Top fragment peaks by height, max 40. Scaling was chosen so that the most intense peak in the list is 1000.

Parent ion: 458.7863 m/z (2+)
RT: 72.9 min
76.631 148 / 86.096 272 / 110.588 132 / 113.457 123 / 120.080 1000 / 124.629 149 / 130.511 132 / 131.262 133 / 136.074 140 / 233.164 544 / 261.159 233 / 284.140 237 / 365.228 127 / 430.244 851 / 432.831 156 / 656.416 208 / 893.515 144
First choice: FLLLPWK
Confidence in the match: 40%
Competing matches: none of these 60%
Explained peaks: [(86.096, "L/I immonium"), (120.080, "F immonium"), (233.164, "a_2"), (261.159, "b_2"), (284.140, "int. PW"), (430.244, "y_3"), (656.416, "y_5")]

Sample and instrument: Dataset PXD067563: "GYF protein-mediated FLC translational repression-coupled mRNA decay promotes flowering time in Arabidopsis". organism=Arabidopsis thaliana. Conditions of this sample: material: seedlings; time: 1 week old; genotype: wild type; treatment: GFP-Trap pull-down; extract: GFP-Trap immunoprecipitate, on-bead digest. Proteolysis was carried out with trypsin. MS/MS on Orbitrap Eclipse, fragmentation by HCD.